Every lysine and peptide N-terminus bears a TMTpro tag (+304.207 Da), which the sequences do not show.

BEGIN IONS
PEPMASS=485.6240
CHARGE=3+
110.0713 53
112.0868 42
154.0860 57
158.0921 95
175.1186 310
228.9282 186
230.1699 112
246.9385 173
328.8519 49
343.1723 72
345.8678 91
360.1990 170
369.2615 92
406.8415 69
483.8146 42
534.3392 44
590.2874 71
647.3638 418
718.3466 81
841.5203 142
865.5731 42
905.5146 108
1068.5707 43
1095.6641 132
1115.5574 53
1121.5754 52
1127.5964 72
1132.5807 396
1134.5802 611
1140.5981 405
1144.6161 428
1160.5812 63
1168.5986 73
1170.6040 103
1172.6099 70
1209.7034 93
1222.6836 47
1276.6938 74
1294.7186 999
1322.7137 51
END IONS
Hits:
1) KQTENAR [0.99]
Modified residues: only the fixed ones | Elemental formula: C49[13C]14H109N15[15N]4O19 | Calculated mass: 1453.8498 Da | Mass error: +0.2 ppm | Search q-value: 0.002 | From protein: LIM domain and actin-binding protein 1 (Lima1, Q9ERG0) | Residues: 633-639 | Measured neutral mass: 1453.850 Da
Peak labels:
- Imm-R-NH3, 112.0868
- y1-NH3, 158.0921
- y1, 175.1186
- y3-NH3, 343.1723
- y3, 360.1990
- b1²⁺, 369.2615
- b3²⁺, 483.8146
- y5, 590.2874
- y6, 718.3466
- b2, 865.5731
- b4, 1095.6641
- b5, 1209.7034

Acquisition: Organism: Mus musculus. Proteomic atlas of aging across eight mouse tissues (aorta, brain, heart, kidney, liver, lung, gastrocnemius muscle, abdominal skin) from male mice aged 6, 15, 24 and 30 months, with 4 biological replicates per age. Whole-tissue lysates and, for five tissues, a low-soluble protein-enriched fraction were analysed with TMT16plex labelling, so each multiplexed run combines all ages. The sample: strain: C57BL/6J; genotype: wild type; mixed in run: ages 6, 15, 24 and 30 months. Proteolytic enzyme: trypsin. Acquisition instrument: Orbitrap Fusion Lumos.